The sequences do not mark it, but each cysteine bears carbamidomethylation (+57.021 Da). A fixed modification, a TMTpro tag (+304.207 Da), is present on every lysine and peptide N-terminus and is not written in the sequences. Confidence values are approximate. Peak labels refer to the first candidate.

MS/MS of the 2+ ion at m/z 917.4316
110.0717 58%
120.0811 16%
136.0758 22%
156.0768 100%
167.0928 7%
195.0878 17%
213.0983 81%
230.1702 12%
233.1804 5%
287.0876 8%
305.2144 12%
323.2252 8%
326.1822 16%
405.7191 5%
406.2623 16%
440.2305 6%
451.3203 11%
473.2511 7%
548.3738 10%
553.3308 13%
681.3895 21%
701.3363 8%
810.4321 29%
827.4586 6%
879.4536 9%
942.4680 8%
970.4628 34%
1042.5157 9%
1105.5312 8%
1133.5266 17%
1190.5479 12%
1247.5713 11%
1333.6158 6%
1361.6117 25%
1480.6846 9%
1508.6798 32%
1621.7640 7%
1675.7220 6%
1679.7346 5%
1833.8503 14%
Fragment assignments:
156.08 y1
213.10 y2
326.18 y3
473.25 y4
701.34 y7
406.26 b1
553.33 b2
681.39 b3
810.43 b4
970.46 b5
1133.53 b6
1190.55 b7
1247.57 b8
1361.61 b9
1508.68 b10
1621.76 b11
195.09 y2-H2O
942.47 a5
1105.53 a6
1333.62 a9
1480.68 a10
1833.85 precursor
110.07 imm(H)
120.08 imm(F)
136.08 imm(Y)
305.21 intact tag
First choice: TFQECYGGNFLGH, almost certain
Modifications: only the fixed ones
Elemental formula: C76[13C]7H117N19[15N]2O24S
Share of listed intensity explained: 85%
Cleavages seen: 12 of 12
Source protein: Enoyl-CoA hydratase, mitochondrial (ECHS1, A0A9F2Q4D5)
Location: 80-92
Neutral mass: 1832.849 Da

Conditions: Sample species: Python bivittatus. The sample: material: heart ventricle tissue; mixed: pooled feeding timepoints (TMT multiplex). Digestion: trypsin. The peptides were measured on Q Exactive HF-X. Fragment m/z values are singly charged equivalents where a charge could be assigned, and as recorded otherwise.